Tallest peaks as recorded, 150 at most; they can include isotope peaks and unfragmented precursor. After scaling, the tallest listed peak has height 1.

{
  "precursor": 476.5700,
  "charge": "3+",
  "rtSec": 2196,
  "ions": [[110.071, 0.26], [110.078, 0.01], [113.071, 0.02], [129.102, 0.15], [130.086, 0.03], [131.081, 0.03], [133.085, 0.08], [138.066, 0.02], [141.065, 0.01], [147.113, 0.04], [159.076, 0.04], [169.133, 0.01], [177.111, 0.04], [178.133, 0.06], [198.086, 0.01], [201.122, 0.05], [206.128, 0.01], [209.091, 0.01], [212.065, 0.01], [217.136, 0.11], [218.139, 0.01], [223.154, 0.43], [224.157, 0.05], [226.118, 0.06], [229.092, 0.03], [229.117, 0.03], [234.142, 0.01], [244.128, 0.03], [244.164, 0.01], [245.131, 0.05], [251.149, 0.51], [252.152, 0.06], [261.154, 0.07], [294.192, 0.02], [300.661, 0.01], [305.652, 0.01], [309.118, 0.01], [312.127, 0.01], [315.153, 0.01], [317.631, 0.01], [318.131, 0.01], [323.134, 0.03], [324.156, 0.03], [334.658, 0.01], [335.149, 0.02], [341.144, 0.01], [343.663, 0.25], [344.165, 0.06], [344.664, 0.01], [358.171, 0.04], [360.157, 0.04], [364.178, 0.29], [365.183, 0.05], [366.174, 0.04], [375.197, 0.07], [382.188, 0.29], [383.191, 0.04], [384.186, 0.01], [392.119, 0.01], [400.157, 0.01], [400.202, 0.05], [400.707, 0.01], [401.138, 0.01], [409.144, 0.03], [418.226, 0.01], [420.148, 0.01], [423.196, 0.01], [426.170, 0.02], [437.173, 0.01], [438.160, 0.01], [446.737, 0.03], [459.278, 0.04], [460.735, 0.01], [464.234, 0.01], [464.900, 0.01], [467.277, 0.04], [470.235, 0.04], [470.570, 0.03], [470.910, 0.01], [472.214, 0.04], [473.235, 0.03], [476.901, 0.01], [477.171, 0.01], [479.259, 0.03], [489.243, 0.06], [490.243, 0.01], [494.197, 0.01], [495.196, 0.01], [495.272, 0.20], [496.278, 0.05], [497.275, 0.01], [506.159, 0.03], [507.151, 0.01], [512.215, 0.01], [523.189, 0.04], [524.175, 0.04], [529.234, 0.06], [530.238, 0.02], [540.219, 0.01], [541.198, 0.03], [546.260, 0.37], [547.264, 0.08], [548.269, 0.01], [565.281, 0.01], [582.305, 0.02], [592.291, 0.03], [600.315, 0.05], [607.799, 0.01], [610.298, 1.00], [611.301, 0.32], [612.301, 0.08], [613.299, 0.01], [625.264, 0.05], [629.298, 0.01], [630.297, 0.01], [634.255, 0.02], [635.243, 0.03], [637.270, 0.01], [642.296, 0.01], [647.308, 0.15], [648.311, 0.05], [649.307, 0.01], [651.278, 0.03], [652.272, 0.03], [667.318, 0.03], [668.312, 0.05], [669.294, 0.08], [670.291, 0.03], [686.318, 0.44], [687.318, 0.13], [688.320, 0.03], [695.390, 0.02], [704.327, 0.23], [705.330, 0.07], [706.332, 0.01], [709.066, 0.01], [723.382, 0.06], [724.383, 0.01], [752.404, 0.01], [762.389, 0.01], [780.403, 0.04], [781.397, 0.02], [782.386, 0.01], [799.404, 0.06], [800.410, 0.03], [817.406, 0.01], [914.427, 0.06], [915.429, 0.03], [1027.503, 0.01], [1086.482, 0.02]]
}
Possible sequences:
- HIMIDLGTGNNNK as its M+1 isotope - 90%
Monoisotopic mass: 1425.7034 Da
Explained intensity: 81%
Backbone bonds with an ion: 11 of 12
Source protein: Thioredoxin-like protein 4A (TXNL4A, P83876)
Residues: 89-101
Observed mass: 1426.688 Da (M+1 peak)
Interpreted peaks:
610.298  b(5)
251.149  b(2)
686.318  y(7)-H2O
223.154  a(2)
546.260  y(5)
611.301  b(5) M+1
364.178  b(3)-H2O
382.188  b(3)
110.071  H immonium
343.663  y(7)-H2O++
704.327  y(7)
495.272  b(4)
129.102  y(1)-H2O
647.308  y(6)
687.318  y(7)-H2O M+1
217.136  internal IM-CO
547.264  y(5) M+1
612.301  b(5) M+2
375.197  y(3)
705.330  y(7) M+1
261.154  y(2)
344.165  y(7)-H2O++ M+1
252.152  b(2) M+1
914.427  y(9)-H2O
489.243  y(4)
723.382  b(6)
529.234  y(5)-NH3
799.404  y(8)-H2O
648.311  y(6) M+1
365.183  b(3)-H2O M+1
201.122  internal ID-CO
245.131  internal IM
496.278  b(4) M+1
400.202  y(8)-H2O++
224.157  a(2) M+1
147.113  y(1)
360.157  internal MID
358.171  y(3)-NH3
159.076  internal GT
780.403  b(7)
383.191  b(3) M+1
472.214  y(4)-NH3
470.235  prec-H2O+++
467.277  a(4)
324.156  y(6)++
688.320  y(7)-H2O M+2
244.128  y(2)-NH3
229.117  internal ID
131.081  y(2)++
592.291  b(5)-H2O
130.086  y(1)-NH3
800.410  y(8)-H2O M+1
229.092  internal NN
470.570  prec-H2O+++ M+1
915.429  y(9)-H2O M+1
582.305  a(5)
530.238  y(5)-NH3 M+1
695.390  a(6)
706.332  y(7) M+2
315.153  y(6)-H2O++
305.652  b(5)++
460.735  b(9)-H2O++
141.065  internal GT-H2O
400.707  y(8)-H2O++ M+1
629.298  y(6)-H2O
630.297  y(6)-H2O M+1
762.389  b(7)-H2O
724.383  b(6) M+1
548.269  y(5) M+2
1027.503  y(10)-H2O
613.299  b(5) M+3
344.664  y(7)-H2O++ M+2
817.406  y(8)
752.404  a(7)
490.243  y(4) M+1
218.139  internal IM-CO M+1
400.157  internal GNNN

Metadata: Source species: Homo sapiens. Protease for the digest: trypsin. Which fragmentation method? HCD.